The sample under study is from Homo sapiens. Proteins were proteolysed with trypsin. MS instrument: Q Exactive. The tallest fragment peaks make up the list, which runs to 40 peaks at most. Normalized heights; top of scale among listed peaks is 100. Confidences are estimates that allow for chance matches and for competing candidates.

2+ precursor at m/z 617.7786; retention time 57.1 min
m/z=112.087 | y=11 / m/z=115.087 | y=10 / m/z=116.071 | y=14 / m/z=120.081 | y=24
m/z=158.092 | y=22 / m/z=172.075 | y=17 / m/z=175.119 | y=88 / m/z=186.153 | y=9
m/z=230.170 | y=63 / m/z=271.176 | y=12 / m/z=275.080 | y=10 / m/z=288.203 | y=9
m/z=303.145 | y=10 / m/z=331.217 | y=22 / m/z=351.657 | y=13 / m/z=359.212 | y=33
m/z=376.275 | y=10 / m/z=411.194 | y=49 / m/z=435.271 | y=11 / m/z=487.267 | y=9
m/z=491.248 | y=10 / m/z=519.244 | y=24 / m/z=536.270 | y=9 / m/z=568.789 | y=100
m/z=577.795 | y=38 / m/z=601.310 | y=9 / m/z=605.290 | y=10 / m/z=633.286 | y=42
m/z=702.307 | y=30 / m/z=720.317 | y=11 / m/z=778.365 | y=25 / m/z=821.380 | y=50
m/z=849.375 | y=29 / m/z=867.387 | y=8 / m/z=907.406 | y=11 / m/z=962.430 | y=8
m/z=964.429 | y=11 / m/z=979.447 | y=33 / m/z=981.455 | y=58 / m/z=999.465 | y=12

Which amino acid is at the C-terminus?
R, arginine.

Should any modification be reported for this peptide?
Yes (a TMT 6/10/11-plex tag on the N-terminus, carbamidomethylation on C2 and phosphorylation on S4).

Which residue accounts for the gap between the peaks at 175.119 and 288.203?
The interval measures 113.084 and matches leucine or isoleucine (L/I), residue mass 113.084.

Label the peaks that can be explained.
y1 +R = 175.12; y2 +L = 288.20; y3 +F = 435.27; b1 +[TMT6plex]-E = 359.21; b2 +C[Carbamidomethyl] = 519.24; b3 +N = 633.29; y1-NH3 = 158.09; y2-NH3 = 271.18; y6-H3PO4 = 778.37; b4-H3PO4 = 702.31; b5-H3PO4 = 849.38; a1 = 331.22; a2 = 491.25; a3 = 605.29; precursor-H3PO4^2 = 568.79; C[Carbamidomethyl]N internal = 275.08; immonium R-NH3 = 112.09; immonium F = 120.08; whole tag = 230.17

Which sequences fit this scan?
[TMT6plex]-EC[Carbamidomethyl]NS[Phospho]FLR
Conf.: 0.99
Other possibilities: none

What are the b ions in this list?
b1, b2 and b3.